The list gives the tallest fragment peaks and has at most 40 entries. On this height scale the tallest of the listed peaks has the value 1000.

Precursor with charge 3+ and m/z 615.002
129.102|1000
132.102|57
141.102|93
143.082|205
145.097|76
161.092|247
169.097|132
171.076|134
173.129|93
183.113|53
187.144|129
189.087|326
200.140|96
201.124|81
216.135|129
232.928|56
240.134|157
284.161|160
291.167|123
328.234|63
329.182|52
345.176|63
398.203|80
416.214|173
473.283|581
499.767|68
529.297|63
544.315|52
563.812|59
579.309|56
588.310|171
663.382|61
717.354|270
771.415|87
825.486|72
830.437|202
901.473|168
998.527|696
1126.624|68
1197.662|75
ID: STLSEKAKPALEDLRQG, 0.99
PTMs: none
Monoisotopic mass: 1841.9847 Da
Explained intensity: 65%
Bond coverage: 11 of 16
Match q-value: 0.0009
Organism: Homo sapiens
Observed mass: 1841.984 Da
Peak identities: 141.102: internal PA-CO | 161.092: a_2 | 169.097: internal PA | 171.076: b_2-H2O | 173.129: internal LS-CO | 183.113: internal LS-H2O | 189.087: b_2 | 200.140: internal KA | 201.124: internal LS | 284.161: b_3-H2O | 328.234: internal KAK | 329.182: internal EKA | 345.176: internal SEK | 416.214: internal SEKA | 473.283: y_4 | 499.767: y_9²⁺ | 563.812: y_10²⁺ | 588.310: y_5 | 663.382: y_12²⁺ | 717.354: y_6 | 771.415: y_14²⁺ | 830.437: y_7 | 901.473: y_8 | 998.527: y_9 | 1126.624: y_10 | 1197.662: y_11

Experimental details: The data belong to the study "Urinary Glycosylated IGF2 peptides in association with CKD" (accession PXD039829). The sample was obtained from Homo sapiens. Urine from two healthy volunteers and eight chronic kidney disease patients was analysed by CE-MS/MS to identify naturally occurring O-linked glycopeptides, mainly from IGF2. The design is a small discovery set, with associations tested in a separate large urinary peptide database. Conditions of this sample: material: urine; method: CE-MS/MS, Orbitrap Velos, positive mode, HCD. The peptides were measured without protease digestion.